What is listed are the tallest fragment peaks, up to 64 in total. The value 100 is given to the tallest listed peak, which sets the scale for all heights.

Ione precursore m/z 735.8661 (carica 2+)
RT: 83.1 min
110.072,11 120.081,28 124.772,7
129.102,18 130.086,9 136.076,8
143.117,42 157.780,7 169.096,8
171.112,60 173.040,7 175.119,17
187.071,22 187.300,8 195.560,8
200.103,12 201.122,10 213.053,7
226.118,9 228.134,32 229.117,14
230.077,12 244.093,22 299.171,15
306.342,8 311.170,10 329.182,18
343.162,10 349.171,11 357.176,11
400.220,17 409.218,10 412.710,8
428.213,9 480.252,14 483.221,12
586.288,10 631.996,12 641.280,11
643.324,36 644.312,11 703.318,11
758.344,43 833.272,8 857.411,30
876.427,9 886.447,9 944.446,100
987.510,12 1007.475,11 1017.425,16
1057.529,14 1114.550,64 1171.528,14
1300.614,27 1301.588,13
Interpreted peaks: 175.119 y1 +R; 409.218 y3 +FS; 480.252 y4 +A; 643.324 y5 +Y; 758.344 y6 +D; 857.411 y7 +V; 944.446 y8 +S; 1057.529 y9 +L; 1114.550 y10 +G; 1300.614 y12 +GE; 171.112 b2 +VA; 228.134 b3 +G; 357.176 b4 +E; 143.117 a2; 329.182 a4; 187.071 int GE; 201.122 int LS; 244.093 int GEG; 120.081 immonium F; 136.076 immonium Y
What it could be:
#1 VAGEGLSVDYAFSR: 99%
Calculated mass: 1469.7151 Da
Error: +1.8 ppm
Matched intensity: 61%
Bonds covered: 11 of 13
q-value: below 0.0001
Probably mixed in: VAQYMADVLEDSK (2+), giving 299.171 b3; 349.171 y3; 876.427 y8; 1007.475 y9

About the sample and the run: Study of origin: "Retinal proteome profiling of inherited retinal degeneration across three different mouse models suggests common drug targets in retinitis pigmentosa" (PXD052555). The sample comes from Mus musculus. The sample: material: retina; genotype: wild type; health: healthy; time: postnatal day 38; setting: dark rearing to postnatal day 28, then cyclic light rearing for 9 days; sex: male. For digestion, trypsin was used. Acquisition: HCD on Q Exactive.